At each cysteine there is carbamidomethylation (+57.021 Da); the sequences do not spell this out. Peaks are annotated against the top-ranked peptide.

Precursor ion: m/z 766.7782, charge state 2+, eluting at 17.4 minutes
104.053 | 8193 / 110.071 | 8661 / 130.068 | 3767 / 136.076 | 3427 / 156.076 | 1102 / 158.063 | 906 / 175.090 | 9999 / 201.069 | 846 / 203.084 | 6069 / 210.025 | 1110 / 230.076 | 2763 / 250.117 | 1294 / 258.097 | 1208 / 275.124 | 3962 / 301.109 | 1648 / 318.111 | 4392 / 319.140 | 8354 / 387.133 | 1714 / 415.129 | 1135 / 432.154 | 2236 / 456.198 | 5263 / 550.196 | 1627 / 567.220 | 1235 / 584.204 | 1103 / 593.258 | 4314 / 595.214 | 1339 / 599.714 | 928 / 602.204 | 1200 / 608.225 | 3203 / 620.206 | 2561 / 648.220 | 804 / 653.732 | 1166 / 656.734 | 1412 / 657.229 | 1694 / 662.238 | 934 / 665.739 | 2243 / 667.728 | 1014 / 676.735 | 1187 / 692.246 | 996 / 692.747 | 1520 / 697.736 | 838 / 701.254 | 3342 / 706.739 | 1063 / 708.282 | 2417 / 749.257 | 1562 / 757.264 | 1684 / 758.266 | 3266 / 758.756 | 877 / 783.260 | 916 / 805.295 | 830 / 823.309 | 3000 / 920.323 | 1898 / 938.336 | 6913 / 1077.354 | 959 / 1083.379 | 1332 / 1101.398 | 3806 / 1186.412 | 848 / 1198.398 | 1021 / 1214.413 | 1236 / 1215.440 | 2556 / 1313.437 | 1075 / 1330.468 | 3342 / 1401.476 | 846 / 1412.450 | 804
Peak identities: 104.053 [M immonium], 110.071 [H immonium], 136.076 [Y immonium], 175.090 [a2], 203.084 [b2], 230.076 [int. DN], 275.124 [int. HH], 318.111 [b3], 319.140 [y2], 415.129 [b4-NH3], 432.154 [b4], 456.198 [y3], 567.220 [a5], 593.258 [y4], 595.214 [b5], 599.714 [y9-NH3++], 608.225 [y9++], 656.734 [y10-H2O++], 657.229 [y10-NH3++], 665.739 [y10++], 667.728 [b11-NH3++], 692.747 [y11-NH3++], 701.254 [y11++], 708.282 [y5], 758.266 [p-NH3++], 805.295 [y6-H2O], 823.309 [y6], 920.323 [y7-H2O], 938.336 [y7], 1077.354 [b9], 1083.379 [y8-H2O], 1101.398 [y8], 1186.412 [a10], 1214.413 [b10], 1215.440 [y9], 1313.437 [y10-NH3], 1330.468 [y10]
Plausible peptides:
1. MADNYDDDHHHY	0.99
Modifications: none | Molecular formula: C64H81N19O24S | Theoretical neutral mass: 1531.5423 Da | Mass error: -0.3 ppm | Share of listed intensity explained: 78% | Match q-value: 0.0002 | Precursor neutral mass: 1531.542 Da

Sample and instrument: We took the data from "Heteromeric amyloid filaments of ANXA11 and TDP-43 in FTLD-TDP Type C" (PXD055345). The sample analysed here came from Homo sapiens. Conditions of this sample: material: prefrontal cortex, sarkosyl-insoluble filament extract; clinical group: FTLD-TDP type C; extract: sarkosyl-insoluble, chymotrypsin digest; fraction: 1. Proteolysis was carried out with chymotrypsin. The measurements used Q Exactive Plus as the mass spectrometer and HCD for fragmentation.